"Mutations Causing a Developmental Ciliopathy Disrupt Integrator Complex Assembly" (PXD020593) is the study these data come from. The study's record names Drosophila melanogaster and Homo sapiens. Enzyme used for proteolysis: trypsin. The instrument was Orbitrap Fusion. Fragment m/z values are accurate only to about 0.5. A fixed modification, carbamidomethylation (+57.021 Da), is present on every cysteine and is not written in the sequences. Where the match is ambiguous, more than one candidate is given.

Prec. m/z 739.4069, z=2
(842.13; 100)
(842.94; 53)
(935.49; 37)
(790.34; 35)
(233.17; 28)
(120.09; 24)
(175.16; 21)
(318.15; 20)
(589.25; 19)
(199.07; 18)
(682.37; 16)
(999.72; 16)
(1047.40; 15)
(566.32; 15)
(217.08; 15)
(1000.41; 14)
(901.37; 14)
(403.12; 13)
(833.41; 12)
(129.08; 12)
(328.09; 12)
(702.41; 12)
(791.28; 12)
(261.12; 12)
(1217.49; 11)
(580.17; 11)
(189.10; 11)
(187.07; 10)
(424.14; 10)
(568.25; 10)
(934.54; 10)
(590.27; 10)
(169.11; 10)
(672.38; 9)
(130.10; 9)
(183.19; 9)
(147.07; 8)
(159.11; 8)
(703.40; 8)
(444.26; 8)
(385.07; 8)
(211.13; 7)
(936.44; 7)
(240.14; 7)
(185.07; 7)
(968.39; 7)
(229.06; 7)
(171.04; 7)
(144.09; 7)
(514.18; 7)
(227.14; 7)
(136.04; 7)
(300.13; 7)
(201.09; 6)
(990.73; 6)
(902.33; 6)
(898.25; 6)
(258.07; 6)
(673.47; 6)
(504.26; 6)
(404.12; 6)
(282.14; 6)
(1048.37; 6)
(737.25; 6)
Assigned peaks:
y1 +K	147.07
y3 +NY	424.14
y5 +GV	580.17
y7 +PL	790.34
y9 +EQ	1047.40
y11 +GL	1217.49
b2 +FL	261.12
b3 +G	318.15
b8	898.25
y1-H2O	129.08
y8-NH3	901.37
b3-H2O	300.13
a2	233.17
a4	403.12
imm Y	136.04
y7 13C	791.28
y8-NH3 13C	902.33
y9 13C	1048.37
ID: FLGLEQPLGVNYK
Estimated confidence: 99%
Other possibilities: none found
Modifications: none | Theoretical neutral mass: 1476.7977 Da | Matched intensity: 27% | Bonds covered: 7 of 12 | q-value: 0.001 | Species: Drosophila melanogaster | Observed mass: 1476.799 Da | Residues whose order the peaks leave open: F1-L2, E5-Q6, P7-L8, G9-V10, N11-Y12